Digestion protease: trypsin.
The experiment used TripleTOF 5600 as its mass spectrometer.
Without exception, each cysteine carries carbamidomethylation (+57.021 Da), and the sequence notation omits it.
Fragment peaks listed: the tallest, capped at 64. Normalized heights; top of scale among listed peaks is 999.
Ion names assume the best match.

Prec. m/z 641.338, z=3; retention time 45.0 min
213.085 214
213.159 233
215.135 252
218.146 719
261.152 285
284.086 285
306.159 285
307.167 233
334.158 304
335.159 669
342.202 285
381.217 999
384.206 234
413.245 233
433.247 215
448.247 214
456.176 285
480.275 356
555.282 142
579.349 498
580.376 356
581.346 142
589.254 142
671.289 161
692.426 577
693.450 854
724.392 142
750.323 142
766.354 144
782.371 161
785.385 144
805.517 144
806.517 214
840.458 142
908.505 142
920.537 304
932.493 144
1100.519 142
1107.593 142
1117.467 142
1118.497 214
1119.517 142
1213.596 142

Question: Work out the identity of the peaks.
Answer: y2+ (218.15) | y3+ (381.22) | y4+ (480.28) | y5+ (579.35) | y6+ (692.43) | y7+ (805.52) | y8+ (920.54) | b2+ (334.16) | b10+ (1117.47) | a2+ (306.16) | int(DIL) (342.20)

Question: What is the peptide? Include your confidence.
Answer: FWITNGPDADILVVYAK
Probability correct: 99%
Other contenders: nothing close